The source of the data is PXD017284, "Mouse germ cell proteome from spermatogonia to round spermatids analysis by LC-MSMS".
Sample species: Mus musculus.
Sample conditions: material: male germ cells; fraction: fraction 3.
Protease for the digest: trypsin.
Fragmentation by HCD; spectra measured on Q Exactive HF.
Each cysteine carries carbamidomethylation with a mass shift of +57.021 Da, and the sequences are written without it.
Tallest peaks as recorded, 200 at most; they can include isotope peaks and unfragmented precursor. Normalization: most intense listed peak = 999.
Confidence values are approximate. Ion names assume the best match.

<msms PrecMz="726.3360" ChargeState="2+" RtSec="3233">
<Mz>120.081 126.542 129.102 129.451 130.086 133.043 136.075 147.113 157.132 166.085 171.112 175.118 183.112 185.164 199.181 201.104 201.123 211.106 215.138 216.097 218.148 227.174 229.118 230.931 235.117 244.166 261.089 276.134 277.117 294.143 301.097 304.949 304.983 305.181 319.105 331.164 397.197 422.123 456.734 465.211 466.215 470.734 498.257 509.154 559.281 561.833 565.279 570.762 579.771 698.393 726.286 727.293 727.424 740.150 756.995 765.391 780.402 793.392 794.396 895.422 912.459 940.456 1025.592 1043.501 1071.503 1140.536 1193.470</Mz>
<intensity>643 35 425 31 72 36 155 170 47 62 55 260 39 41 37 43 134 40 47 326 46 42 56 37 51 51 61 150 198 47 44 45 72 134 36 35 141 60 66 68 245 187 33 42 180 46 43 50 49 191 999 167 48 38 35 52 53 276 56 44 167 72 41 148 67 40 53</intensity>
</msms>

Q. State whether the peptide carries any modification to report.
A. No, none to report.

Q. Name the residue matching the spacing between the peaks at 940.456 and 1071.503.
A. The observed gap, 131.047, agrees with the residue mass of methionine (M), 131.040.

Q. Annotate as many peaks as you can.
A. y1+ at 166.085, y2+ at 294.143, b2+ at 229.118, b5+ at 559.281, b7+ at 793.392, b7++ at 397.197, b8+ at 940.456, b8++ at 470.734, b9+ at 1071.503, b10++ at 579.771, y2-H2O+ at 276.134, y2-NH3+ at 277.117, b2-H2O+ at 211.106, b10-H2O+ at 1140.536, b10-H2O++ at 570.762, a2+ at 201.123, a7+ at 765.391, a8+ at 912.459, a9+ at 1043.501, Imm-F at 120.081, b7+ M+1 at 794.396

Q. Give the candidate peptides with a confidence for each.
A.
- LDSSRPHFMSQF (0.99)